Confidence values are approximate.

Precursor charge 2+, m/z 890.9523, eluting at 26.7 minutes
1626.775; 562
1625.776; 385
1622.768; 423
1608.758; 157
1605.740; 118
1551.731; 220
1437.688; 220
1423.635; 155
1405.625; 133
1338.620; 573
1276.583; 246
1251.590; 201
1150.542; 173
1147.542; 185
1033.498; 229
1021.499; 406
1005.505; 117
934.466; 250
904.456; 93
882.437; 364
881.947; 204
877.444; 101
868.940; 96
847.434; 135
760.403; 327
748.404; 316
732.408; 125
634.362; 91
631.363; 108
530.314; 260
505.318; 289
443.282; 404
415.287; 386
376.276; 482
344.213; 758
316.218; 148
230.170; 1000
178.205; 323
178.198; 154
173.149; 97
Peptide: [+229.1629]-NVSTESGENEEK[+229.1629], confident
Elemental formula: C67[13C]8H123N17[15N]2O30 | Bond coverage: 11 of 11 | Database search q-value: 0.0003 | Precursor neutral mass: 1779.890 Da
Peak identities:
| m/z | ion |
|---|---|
| 230.170 | intact tag |
| 344.213 | b(1) |
| 1338.620 | y(10) |
| 376.276 | y(1) |
| 1021.499 | y(7) |
| 443.282 | b(2) |
| 415.287 | a(2) |
| 882.437 | prec-NH3++ |
| 760.403 | b(5) |
| 748.404 | y(4) |
| 505.318 | y(2) |
| 530.314 | b(3) |
| 934.466 | y(6) |
| 1276.583 | b(10) |
| 1033.498 | b(8) |
| 1437.688 | y(11) |
| 881.947 | prec-H2O++ |
| 1251.590 | y(9) |
| 1147.542 | b(9) |
| 1150.542 | y(8) |
| 316.218 | a(1) |
| 847.434 | b(6) |
| 1405.625 | b(11) |
| 732.408 | a(5) |
| 1005.505 | a(8) |
| 631.363 | b(4) |
| 877.444 | y(5) |
| 904.456 | b(7) |
| 634.362 | y(3) |

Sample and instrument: organism=Mus musculus. Conditions of this sample: run type: fraction series; material: liver; genotype: Hlcs floxed; time: 24 h fasted; tmt mix: eGFP-injected control and iCre-injected Hlcs liver knockout; fraction: 8. Digestion enzyme: trypsin. Note that the data were acquired on Orbitrap Fusion Lumos with HCD fragmentation.